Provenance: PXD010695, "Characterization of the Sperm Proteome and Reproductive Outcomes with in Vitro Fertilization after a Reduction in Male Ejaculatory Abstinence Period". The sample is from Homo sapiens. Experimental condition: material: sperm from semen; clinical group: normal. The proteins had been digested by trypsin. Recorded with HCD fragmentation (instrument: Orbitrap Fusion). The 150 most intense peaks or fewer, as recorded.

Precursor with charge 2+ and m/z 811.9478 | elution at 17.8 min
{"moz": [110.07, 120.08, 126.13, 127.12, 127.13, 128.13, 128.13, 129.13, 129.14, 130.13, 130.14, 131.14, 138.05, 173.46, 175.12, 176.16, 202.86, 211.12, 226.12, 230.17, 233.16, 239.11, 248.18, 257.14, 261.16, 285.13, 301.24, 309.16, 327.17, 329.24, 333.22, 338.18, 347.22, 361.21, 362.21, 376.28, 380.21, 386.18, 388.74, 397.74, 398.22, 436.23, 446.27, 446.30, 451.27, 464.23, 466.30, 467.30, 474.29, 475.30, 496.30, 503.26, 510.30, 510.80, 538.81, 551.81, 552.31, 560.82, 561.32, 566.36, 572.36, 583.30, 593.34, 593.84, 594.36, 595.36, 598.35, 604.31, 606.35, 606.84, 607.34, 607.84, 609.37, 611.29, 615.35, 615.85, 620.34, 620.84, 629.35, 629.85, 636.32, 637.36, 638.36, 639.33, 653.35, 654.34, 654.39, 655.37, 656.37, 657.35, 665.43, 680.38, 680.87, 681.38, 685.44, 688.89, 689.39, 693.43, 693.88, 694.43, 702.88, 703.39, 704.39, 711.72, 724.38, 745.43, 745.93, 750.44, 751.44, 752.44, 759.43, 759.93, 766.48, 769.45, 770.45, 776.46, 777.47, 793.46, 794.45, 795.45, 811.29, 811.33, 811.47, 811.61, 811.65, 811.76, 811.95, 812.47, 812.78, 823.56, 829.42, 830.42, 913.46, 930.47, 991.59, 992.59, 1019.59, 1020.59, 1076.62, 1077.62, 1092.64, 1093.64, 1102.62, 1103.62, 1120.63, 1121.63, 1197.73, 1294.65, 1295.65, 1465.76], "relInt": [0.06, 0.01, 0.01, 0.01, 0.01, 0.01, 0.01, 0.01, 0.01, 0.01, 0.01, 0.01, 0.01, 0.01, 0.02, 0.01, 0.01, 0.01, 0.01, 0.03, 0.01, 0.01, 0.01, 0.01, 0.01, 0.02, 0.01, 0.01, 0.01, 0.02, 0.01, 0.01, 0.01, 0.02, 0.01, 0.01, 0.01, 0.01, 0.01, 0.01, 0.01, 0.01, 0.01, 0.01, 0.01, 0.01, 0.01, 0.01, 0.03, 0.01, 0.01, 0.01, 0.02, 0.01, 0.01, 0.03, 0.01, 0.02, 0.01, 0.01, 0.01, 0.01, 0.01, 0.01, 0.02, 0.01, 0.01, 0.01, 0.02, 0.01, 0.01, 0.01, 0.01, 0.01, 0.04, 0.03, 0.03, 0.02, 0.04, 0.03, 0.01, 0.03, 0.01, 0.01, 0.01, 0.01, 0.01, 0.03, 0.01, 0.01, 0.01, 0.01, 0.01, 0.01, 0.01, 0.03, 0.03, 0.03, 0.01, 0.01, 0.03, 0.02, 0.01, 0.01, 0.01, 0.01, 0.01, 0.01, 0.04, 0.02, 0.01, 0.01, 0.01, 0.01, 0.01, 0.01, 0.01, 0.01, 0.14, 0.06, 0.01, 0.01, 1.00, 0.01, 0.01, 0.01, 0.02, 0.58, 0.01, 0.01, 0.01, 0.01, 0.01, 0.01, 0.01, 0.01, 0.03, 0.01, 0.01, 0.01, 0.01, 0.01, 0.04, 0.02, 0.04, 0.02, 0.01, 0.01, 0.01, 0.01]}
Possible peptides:
  [TMT6plex]-VHQVTPQTHFIS, probability 0.99
Theoretical neutral mass: 1621.8779 Da
Matched intensity: 27%
Cleavages seen: 11 of 11
Protein's organism: Homo sapiens
Measured neutral mass: 1621.881 Da
Residues the ladder does not order: none
Ions assigned: 110.07 is imm(H); 629.35 is b9²⁺; 1102.62 is b8-H2O; 1120.63 is b8; 702.88 is b10²⁺; 693.43 is b4; 629.85 is b9²⁺ isotope; 551.81 is b8-H2O²⁺; 620.34 is b9-H2O²⁺; 230.17 is tag ion; 1019.59 is b7; 594.36 is b3; 703.39 is b10²⁺ isotope; 620.84 is b9-H2O²⁺ isotope; 1103.62 is b8-H2O isotope; 510.30 is b7²⁺; 1121.63 is b8 isotope; 560.82 is b8²⁺; 811.95 is precursor²⁺; 329.24 is b1; 131.14 is reporter; 466.30 is b2; 776.46 is b5-H2O; 129.13 is reporter; 327.17 is int(TPQ); 309.16 is int(TPQ-H2O); 1020.59 is b7 isotope; 127.12 is reporter; 130.14 is reporter; 128.13 is reporter; 128.13 is reporter; 130.13 is reporter; 127.13 is reporter; 503.26 is y4; 829.42 is y7; 552.31 is b8-H2O²⁺ isotope; 759.43 is b11²⁺; 126.13 is reporter; 301.24 is a1; 129.14 is reporter; 759.93 is b11²⁺ isotope; 386.18 is int(THF); 561.32 is b8²⁺ isotope; 611.29 is int(PQTHF); 991.59 is a7; 694.43 is b4 isotope; 1092.64 is a8; 464.23 is int(PQTH); 510.80 is b7²⁺ isotope; 595.36 is b3 isotope; 1294.65 is y11; 665.43 is a4; 724.38 is int(PQTHFI); 604.31 is y5; 777.47 is b5-H2O isotope; 398.22 is int(HFI); 830.42 is y7 isotope; 930.47 is y8; 120.08 is imm(F); 566.36 is a3; 467.30 is b2 isotope; 992.59 is a7 isotope; 693.88 is b10-H2O²⁺; 446.27 is b6²⁺; 1093.64 is a8 isotope; 1295.65 is y11 isotope